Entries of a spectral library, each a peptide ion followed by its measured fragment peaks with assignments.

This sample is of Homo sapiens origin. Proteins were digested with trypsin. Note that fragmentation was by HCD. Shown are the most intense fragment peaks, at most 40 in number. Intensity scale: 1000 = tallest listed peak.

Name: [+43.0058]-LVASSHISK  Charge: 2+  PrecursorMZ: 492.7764
70.066:416
72.082:584 [V immonium]
74.061:57
84.045:79
84.081:238 [K-NH3 immonium]
86.097:996 [L/I immonium]
101.071:57
102.055:92
110.072:210 [H immonium]
120.081:155
129.102:1000 [a1]
130.086:112 [y1-NH3]
132.102:99
136.075:131
143.118:79 [internal VA-CO]
147.112:120 [y1]
157.097:803 [b1]
171.113:57 [internal VA]
171.149:72
175.119:172
185.165:229
211.144:93
213.159:89
217.082:108
234.145:61 [y2]
243.134:55
251.151:61 [internal HI]
256.165:191 [b2]
312.129:116 [internal SSH]
347.229:56 [y3]
376.887:137
383.166:131 [internal ASSH]
393.893:78
394.897:255
425.213:56 [internal SSHI]
468.255:66
496.251:111
658.351:156 [y6]
729.389:287 [y7]
828.446:65
ID confidence: 99%

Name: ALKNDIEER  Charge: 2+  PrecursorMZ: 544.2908
129.102:862
157.134:385 [a2]
175.119:197 [y1]
177.069:16
185.129:71 [b2]
203.491:15
208.064:15
226.119:20
242.187:37 [internal LK]
283.023:16
294.952:70
304.161:249 [y2]
358.171:33 [internal KND]
386.969:27
407.603:39
407.760:20
410.238:23 [b4-NH3]
427.267:34 [b4]
433.203:104 [y3]
443.719:195 [y7-NH3(2+)]
444.999:73
452.231:676 [y7(2+)]
508.771:134 [y8(2+)]
514.257:23
526.266:21
526.771:22
535.783:123 [prec-NH3(2+)]
536.278:69
542.292:27 [b5]
546.289:223 [y4]
600.308:24
661.315:258 [y5]
758.340:66
759.333:29
775.357:1000 [y6]
886.425:27 [y7-NH3]
903.455:465 [y7]
913.430:29
915.421:29
1059.699:24
ID confidence: 99%

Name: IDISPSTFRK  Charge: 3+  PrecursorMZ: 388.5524
102.055:18
110.072:60
129.055:21
129.103:21 [y1-H2O]
133.086:107
134.994:21
147.065:45
147.077:43
157.032:32
157.098:39 [internal SP-CO]
161.009:16
167.056:38
173.129:50
177.112:55
183.113:22
185.092:37 [internal SP]
201.124:319 [a2]
205.988:44
212.081:92
212.088:56
223.064:68
229.119:169 [b2]
299.062:42
316.151:42 [internal DIS]
353.072:1000
355.070:110
368.211:258 [y6(2+)]
371.227:95
375.235:56
402.247:20
402.722:43 [y7-H2O(2+)]
411.727:197 [y7(2+)]
488.319:76
525.782:106 [y9(2+)]
551.331:46 [y4]
601.404:59
607.319:32
638.363:117 [y5]
735.416:315 [y6]
822.447:166 [y7]
ID confidence: 99%